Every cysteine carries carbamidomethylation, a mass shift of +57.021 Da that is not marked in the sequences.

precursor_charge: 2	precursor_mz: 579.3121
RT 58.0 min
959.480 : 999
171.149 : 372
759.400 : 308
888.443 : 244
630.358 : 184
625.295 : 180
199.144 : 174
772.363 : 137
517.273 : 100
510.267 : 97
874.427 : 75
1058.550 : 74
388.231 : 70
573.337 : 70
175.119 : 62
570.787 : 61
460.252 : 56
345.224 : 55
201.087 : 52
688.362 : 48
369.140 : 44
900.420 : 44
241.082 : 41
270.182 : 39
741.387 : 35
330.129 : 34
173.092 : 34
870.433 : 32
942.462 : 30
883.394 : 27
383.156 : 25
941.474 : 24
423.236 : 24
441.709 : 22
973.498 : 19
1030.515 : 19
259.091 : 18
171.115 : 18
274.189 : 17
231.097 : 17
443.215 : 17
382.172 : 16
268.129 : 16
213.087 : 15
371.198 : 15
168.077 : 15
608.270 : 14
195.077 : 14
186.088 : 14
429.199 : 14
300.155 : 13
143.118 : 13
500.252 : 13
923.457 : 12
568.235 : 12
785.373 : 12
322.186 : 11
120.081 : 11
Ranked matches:
- VVAEELENVR 99%
Modified residues: none
Calculated mass: 1156.6088 Da
Mass error: +0.7 ppm
Matched intensity: 72%
Backbone bonds with an ion: 9 of 9
Protein match: F-box only protein 22 (FBXO22, Q8NEZ5)
Protein's organism: Homo sapiens
Precursor neutral mass: 1156.610 Da
Residues the ladder does not order: none
Annotated peaks: [(143.118, "int. VA-CO"), (171.115, "int. VA"), (171.149, "a2"), (173.092, "int. AE-CO"), (175.119, "y1"), (199.144, "b2"), (201.087, "int. AE"), (231.097, "int. EE-CO"), (241.082, "int. EE-H2O"), (259.091, "int. EE"), (270.182, "b3"), (274.189, "y2"), (300.155, "int. VAE"), (330.129, "int. AEE"), (388.231, "y3"), (429.199, "int. VAEE"), (443.215, "int. AEEL"), (500.252, "y4-NH3"), (517.273, "y4"), (630.358, "y5"), (741.387, "y6-H2O"), (759.400, "y6"), (870.433, "y7-H2O"), (888.443, "y7"), (941.474, "y8-H2O"), (942.462, "y8-NH3"), (959.480, "y8"), (1058.550, "y9")]

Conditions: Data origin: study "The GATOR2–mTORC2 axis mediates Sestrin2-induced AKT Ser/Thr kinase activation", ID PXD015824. Sample species: Homo sapiens. Sample conditions: strain: HepG2; material: cell lysate; extract: anti-Flag pull-down; time: 24 h after adenovirus. Digested with trypsin. Spectra were acquired by HCD fragmentation; the instrument was Orbitrap Fusion.